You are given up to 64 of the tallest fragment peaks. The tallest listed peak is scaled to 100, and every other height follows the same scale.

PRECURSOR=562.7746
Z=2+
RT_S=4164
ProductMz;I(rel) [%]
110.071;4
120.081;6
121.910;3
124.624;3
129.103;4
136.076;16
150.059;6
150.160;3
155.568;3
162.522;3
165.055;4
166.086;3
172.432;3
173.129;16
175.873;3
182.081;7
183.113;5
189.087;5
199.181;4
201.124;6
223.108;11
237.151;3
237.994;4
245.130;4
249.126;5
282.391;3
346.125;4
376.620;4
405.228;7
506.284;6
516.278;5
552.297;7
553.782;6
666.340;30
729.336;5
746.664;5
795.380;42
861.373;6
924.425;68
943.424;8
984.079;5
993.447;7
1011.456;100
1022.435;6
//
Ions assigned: 150.059 (y1 +M) | 249.126 (y2 +V) | 405.228 (y3 +R) | 552.297 (y4 +F) | 666.340 (y5 +N) | 795.380 (y6 +E) | 924.425 (y7 +E) | 1011.456 (y8 +S) | 201.124 (b2 +IS) | 993.447 (y8-H2O) | 183.113 (b2-H2O) | 173.129 (a2) | 346.125 (int(SEE)) | 120.081 (imm. F)
Candidate: ISEENFRVM (near certain, 99%)
Mods: none
Elemental formula: C48H77N13O16S
Monoisotopic mass: 1123.5332 Da
Mass error: +1.3 ppm
Explained intensity: 67%
Backbone bonds with an ion: 8 of 8
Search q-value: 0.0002
Protein: Kinesin-like protein KIF11 (KIF11, P52732)
Residues the ladder does not order: none

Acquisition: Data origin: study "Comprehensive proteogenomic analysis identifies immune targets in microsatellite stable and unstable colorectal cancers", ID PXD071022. The sample was taken from Homo sapiens. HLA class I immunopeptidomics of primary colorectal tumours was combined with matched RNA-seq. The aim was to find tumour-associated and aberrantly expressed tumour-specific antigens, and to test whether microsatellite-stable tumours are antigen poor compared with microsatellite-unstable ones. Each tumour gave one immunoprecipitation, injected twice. Take into account that no protease digestion was applied to these peptides. Tandem mass spectra were obtained on Orbitrap Ascend.